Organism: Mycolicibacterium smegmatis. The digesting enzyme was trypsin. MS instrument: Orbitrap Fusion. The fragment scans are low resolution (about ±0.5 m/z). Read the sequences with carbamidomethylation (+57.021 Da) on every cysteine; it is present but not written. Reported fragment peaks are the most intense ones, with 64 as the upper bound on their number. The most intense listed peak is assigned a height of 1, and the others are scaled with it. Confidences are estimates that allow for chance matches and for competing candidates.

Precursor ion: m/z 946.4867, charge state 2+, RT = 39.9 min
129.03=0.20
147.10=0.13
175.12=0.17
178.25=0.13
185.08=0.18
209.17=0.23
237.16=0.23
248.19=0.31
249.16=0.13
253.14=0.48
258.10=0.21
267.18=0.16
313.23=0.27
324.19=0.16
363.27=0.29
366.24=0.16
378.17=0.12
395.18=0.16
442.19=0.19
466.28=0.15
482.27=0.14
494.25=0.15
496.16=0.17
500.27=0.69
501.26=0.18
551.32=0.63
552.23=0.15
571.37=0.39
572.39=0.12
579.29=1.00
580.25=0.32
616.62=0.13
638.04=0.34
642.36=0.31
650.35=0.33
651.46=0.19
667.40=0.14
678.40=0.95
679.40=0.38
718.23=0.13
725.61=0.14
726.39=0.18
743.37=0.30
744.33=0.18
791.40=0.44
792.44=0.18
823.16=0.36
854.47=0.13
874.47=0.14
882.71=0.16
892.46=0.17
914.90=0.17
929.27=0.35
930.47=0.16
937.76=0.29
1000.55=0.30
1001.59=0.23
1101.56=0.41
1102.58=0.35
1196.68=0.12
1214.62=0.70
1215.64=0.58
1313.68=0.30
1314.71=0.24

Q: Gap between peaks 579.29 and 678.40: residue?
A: A residue mass of 99.07, that of valine (V), matches the observed gap of 99.11.

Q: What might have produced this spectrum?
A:
1) LAQEHVLTAWTAAHDTK	99%

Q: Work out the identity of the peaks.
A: 129.03 (y1-H2O), 147.10 (y1), 185.08 (b2), 248.19 (y2), 313.23 (b3), 363.27 (y3), 442.19 (b4), 482.27 (y4-H2O or b9^2+), 500.27 (y4), 501.26 (y4 isotope), 551.32 (y10^2+ or a5), 571.37 (y5), 572.39 (y5 isotope), 579.29 (b5), 580.25 (b5 isotope), 642.36 (y6), 650.35 (a6), 678.40 (b6), 679.40 (b6 isotope), 743.37 (y7), 744.33 (y7 isotope), 791.40 (b7), 792.44 (b7 isotope), 823.16 (b15^2+), 854.47 (y15^2+), 874.47 (b8-H2O), 892.46 (b8), 937.76 (precursor-H2O^2+), 1000.55 (y9), 1001.59 (y9 isotope), 1101.56 (y10), 1102.58 (y10 isotope), 1214.62 (y11), 1215.64 (y11 isotope), 1313.68 (y12), 1314.71 (y12 isotope)

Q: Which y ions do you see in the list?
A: y1, y2, y3, y4, y5, y6, y7, y9, y10, y11, y12 and y15.

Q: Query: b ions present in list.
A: b2, b3, b4, b5, b6, b7, b8 and b15.

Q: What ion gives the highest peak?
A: Identity of m/z 579.29: b5 - the first 5 residues (LAQEH), charge 1+.

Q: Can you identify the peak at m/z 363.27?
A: For m/z 363.27, the assignment is y3: the last 3 residues (DTK), charge 1+.